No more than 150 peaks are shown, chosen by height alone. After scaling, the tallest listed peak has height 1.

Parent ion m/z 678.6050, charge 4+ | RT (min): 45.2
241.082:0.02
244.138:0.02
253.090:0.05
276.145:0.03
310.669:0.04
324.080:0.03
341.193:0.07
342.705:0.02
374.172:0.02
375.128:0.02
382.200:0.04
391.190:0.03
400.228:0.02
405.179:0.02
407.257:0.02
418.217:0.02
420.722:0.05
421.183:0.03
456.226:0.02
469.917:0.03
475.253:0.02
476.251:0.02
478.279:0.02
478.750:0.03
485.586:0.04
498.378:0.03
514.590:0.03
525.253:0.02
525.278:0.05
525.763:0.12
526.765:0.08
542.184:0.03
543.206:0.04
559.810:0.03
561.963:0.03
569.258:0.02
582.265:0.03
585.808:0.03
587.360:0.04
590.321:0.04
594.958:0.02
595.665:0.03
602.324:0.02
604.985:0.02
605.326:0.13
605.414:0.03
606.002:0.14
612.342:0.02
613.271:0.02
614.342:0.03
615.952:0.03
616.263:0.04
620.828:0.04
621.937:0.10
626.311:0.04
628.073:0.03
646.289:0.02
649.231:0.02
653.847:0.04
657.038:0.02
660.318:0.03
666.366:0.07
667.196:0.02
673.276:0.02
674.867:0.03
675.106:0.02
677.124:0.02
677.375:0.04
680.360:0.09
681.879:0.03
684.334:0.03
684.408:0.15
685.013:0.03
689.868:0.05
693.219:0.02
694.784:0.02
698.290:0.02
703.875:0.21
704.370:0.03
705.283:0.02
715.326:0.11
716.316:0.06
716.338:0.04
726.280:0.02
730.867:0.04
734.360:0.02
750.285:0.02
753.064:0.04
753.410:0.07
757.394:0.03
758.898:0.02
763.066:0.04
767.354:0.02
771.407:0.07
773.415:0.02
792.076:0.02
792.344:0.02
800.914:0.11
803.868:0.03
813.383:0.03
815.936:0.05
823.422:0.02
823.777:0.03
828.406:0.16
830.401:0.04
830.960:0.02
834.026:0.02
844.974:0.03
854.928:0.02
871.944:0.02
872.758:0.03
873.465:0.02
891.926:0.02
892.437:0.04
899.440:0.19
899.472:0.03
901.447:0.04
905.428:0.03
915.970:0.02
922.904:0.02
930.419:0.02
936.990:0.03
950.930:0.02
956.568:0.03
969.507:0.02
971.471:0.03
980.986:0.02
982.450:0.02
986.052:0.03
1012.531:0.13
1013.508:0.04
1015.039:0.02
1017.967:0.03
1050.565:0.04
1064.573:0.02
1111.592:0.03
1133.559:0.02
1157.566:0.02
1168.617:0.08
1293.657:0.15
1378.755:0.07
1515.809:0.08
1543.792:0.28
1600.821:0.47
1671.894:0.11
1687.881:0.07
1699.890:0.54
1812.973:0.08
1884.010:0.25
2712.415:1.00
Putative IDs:
1. SRPDLDRPDLQIHGVLAIMQDHGK: very high
PTMs: none
Chemical formula: C116H191N37O36S
Theoretical neutral mass: 2710.3973 Da
Mass error: -2.4 ppm
Bonds covered: 13 of 23
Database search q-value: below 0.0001
Protein: Choline dehydrogenase (CCNA_02725, A0A0H3CBD0)
Location: 350-373
Peak labels: b2 = 244.138, b3 = 341.193, b7^2+ = 420.722, b18^3+ = 666.366, b6 = 684.334, y6-NH3 = 698.290, b12^2+ = 703.875, int PDLQIH = 704.370, y6 = 715.326, b14^2+ = 800.914, y22^3+ = 823.422, y7 = 828.406, y8 = 899.440, y9 = 1012.531, b19^2+ = 1064.573, y10 = 1111.592, y11 = 1168.617, b11 = 1293.657, a13 = 1515.809, b13 = 1543.792, b14 = 1600.821, a15 = 1671.894, b15 = 1699.890, b16 = 1812.973, b17 = 1884.010

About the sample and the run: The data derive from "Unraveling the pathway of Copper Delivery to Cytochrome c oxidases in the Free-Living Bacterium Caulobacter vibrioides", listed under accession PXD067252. This one is from Caulobacter vibrioides NA1000. Recorded for this sample: strain: NA1000; material: whole cells. Proteolysis: trypsin. MS used: timsTOF Pro.